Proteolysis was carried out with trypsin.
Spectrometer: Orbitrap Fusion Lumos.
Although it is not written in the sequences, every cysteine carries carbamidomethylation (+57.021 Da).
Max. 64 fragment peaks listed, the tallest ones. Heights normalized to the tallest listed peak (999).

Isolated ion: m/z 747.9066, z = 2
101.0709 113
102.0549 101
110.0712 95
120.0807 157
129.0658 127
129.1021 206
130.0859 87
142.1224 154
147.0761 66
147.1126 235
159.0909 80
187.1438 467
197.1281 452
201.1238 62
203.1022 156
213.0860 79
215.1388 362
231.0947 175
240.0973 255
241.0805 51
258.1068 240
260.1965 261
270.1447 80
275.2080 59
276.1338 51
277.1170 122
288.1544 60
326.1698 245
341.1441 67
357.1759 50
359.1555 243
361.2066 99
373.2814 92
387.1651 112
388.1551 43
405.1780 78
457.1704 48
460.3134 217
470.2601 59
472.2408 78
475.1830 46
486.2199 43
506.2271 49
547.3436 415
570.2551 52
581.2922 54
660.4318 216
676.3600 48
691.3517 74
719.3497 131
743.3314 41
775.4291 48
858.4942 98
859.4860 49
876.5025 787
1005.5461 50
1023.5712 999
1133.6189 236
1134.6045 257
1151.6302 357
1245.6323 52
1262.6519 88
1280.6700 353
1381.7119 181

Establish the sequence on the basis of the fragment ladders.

Charge 2+ and m/z 747.9066 put the neutral mass of the precursor at 1493.799 Da.

y series, reading in from the C-terminus, initial value water plus a proton (19.018):
y1 147.1126: +128.0948 = K
y2 260.1965: +113.0839 = L/I
y3 373.2814: +113.0849 = L/I
y4 460.3134: +87.0320 = S
y5 547.3436: +87.0302 = S
y6 660.4318: +113.0882 = L/I
y8 876.5025: +216.0707 = a gap that could be D + T, or E + S
y9 1023.5712: +147.0687 = F
y10 1151.6302: +128.0590 = Q
y11 1280.6700: +129.0398 = E
y12 1381.7119: +101.0419 = T
Mass difference, last y ion to MH+: 113.09 = L/I

b series | from N-terminus | start H+ (1.007):
b2 215.1388: +214.1315 = a gap that could be L/I + T
b4 472.2408: +257.1020 = a gap that could be A + W, or C(+57.02) + P, or E + Q

Partial sequence: LTEQF[gap 216.0707]LSSLLK. I and L are not distinguished.

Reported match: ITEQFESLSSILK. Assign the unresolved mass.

ES accounts for the 216.0707 gap (calc. 216.075).
Calculated mass 1493.798 Da; observed 1493.799 Da.

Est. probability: 0.99
Fragment assignments: 1023.5712 [y9]; 876.5025 [y8]; 187.1438 [a2]; 197.1281 [b2-H2O]; 547.3436 [y5]; 215.1388 [b2]; 1151.6302 [y10]; 1280.6700 [y11]; 260.1965 [y2]; 1134.6045 [y10-NH3]; 240.0973 [internal EQ-H2O]; 326.1698 [b3-H2O]; 359.1555 [internal TEQ]; 258.1068 [internal EQ]; 1133.6189 [y10-H2O]; 147.1126 [y1]; 460.3134 [y4]; 660.4318 [y6]; 129.1021 [y1-H2O]; 1381.7119 [y12]; 120.0807 [imm. F]; 277.1170 [internal FE]; 101.0709 [imm. Q]; 387.1651 [internal EQF-H2O]; 102.0549 [imm. E]; 858.4942 [y8-H2O]; 373.2814 [y3]; 1262.6519 [y11-H2O]; 130.0859 [y1-NH3]; 270.1447 [internal SLS-H2O]; 472.2408 [b4]; 405.1780 [internal EQF]; 341.1441 [internal TEQ-H2O]; 201.1238 [internal SL]; 288.1544 [internal SLS]; 276.1338 [internal QF]; 506.2271 [internal TEQF]